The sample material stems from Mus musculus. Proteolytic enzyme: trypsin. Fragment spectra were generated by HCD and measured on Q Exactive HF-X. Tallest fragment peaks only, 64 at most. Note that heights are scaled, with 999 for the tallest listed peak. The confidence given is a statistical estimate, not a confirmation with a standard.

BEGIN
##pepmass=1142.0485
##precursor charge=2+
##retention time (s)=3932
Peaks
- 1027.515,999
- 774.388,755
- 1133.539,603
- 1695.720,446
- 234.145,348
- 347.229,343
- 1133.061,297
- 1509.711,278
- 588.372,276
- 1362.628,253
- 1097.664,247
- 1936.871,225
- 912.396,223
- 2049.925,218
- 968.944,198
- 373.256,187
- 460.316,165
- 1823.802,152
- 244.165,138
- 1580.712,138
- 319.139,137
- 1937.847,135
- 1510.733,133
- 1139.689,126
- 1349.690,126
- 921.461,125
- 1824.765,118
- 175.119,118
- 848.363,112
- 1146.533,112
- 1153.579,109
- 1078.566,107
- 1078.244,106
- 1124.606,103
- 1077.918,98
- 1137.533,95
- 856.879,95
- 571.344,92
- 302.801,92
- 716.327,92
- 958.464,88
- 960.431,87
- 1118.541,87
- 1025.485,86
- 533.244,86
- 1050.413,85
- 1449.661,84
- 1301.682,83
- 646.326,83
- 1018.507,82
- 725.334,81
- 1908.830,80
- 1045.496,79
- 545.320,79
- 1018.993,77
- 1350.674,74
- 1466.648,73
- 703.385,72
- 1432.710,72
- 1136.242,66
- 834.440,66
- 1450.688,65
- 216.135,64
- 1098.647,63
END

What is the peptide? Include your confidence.
NDFRLQPSSTSESMDQLLSK
Estimated probability: 99%

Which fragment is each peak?
y2-H2O+	216.135
y2+	234.145
y3+	347.229
y4+	460.316
b4+	533.244
int(FRLQ)	545.320
y5-NH3+	571.344
y5+	588.372
b5+	646.326
y6+	703.385
b13-H2O++	716.327
b13++	725.334
b6+	774.388
y7+	834.440
b15++	848.363
b16++	912.396
y8+	921.461
b8+	958.464
b17-NH3++	960.431
b17++	968.944
y18-H2O++	1018.507
y18-NH3++	1018.993
b18++	1025.485
y18++	1027.515
b9+	1045.496
precursor-H2O++	1133.061
precursor-NH3++	1133.539
y10+	1137.533
b10+	1146.533
b12+	1362.628
b13+	1449.661
y14+	1509.711
b14+	1580.712
b15+	1695.720
b16+	1823.802
b17+	1936.871
b18+	2049.925

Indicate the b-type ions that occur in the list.
b4, b5, b6, b8, b9, b10, b12, b13, b14, b15, b16, b17 and b18.